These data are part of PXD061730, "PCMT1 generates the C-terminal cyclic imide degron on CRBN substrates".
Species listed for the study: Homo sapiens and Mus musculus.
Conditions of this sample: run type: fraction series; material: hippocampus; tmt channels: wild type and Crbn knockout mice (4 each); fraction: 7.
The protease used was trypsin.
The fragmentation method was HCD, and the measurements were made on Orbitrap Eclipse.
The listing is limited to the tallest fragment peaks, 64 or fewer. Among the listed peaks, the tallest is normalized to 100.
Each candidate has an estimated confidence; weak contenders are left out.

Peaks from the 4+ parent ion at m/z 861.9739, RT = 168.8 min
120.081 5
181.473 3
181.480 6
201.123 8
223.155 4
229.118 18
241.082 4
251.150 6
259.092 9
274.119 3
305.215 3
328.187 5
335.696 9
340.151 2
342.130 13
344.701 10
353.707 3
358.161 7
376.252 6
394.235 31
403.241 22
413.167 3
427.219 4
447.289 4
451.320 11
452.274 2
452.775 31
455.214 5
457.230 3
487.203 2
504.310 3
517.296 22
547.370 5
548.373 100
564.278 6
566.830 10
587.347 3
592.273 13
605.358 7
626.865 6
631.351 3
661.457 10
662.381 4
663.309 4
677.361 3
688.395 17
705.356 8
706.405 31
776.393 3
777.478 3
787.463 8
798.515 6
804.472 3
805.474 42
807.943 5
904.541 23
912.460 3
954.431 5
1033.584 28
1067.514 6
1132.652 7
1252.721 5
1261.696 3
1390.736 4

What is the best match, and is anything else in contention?
[TMTpro]-AAGTTVVEVEEIVDIGSFAPEDIHIPK[TMTpro]
Conf.: very strong, 99%

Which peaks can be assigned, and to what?
ion	m/z
y2	548.373
b6	805.474
b5	706.405
b8	1033.584
b7	904.541
VE internal	229.118
b5-H2O	688.395
PEDIH internal	592.273
PED internal	342.130
y1	451.320
y3	661.457
EE internal	259.092
b6-H2O	787.463
TV internal	201.123
PEDIHI internal	705.356
EVE internal	358.161
b4	605.358
b9	1132.652
y4	798.515
y8 2+	626.865
IH internal	251.150
b1	376.252
y8	1252.721
y12 2+	807.943
VVE internal	328.187
PEDI internal	455.214
imm. F	120.081
IH-CO internal	223.155
y9 2+	662.381
b2	447.289
EE-H2O internal	241.082
b11	1390.736
b10	1261.696
APED internal	413.167
a6	777.478
VEVE internal	457.230
b4-H2O	587.347
b3	504.310
tag ion	305.215
EVEE internal	487.203
EVE-H2O internal	340.151

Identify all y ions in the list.
y1, y2, y3, y4, y8, y9 and y12.